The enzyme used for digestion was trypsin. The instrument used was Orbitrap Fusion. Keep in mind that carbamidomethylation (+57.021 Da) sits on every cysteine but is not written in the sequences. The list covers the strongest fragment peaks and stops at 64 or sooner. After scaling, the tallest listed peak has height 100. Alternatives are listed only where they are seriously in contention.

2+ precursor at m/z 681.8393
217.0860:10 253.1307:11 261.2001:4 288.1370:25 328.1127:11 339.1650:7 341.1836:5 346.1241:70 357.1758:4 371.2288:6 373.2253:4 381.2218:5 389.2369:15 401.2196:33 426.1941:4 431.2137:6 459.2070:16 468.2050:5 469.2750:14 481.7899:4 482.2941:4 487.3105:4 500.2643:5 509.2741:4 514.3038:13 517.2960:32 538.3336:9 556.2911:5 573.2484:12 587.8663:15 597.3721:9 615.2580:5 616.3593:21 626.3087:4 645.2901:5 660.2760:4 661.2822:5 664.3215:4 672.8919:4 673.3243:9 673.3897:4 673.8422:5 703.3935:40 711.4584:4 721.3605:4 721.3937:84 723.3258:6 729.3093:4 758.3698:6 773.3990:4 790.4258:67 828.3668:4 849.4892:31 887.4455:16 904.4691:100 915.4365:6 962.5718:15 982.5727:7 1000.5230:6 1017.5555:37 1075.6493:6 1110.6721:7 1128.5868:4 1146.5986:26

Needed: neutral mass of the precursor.
The calculation (m/z − 1.00728) × 2 returns 1361.664 Da.

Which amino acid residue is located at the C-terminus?
Lysine (K).

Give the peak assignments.
389.2369,y3
517.2960,y4
616.3593,y5
703.3935,y6
790.4258,y7
904.4691,y8
1017.5555,y9
509.2741,y9++
1146.5986,y10
346.1241,b3
459.2070,b4
573.2484,b5
660.2760,b6
371.2288,y3-H2O
500.2643,y4-NH3
773.3990,y7-NH3
887.4455,y8-NH3
1000.5230,y9-NH3
1128.5868,y10-H2O
328.1127,b3-H2O
729.3093,b7-H2O
828.3668,b8-H2O
431.2137,a4
673.3243,precursor-NH3++
339.1650,int. ELN-H2O
357.1758,int. ELN

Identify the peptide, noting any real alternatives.
SEELNSSVQEIK
Confidence: 99%

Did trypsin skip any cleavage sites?
No missed sites.

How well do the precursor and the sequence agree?
By calculation the m/z is 681.8410, which means an error of -2.5 ppm.

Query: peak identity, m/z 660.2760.
The ion at m/z 660.2760 is b6, corresponding to the first 6 residues (SEELNS), charge 1+.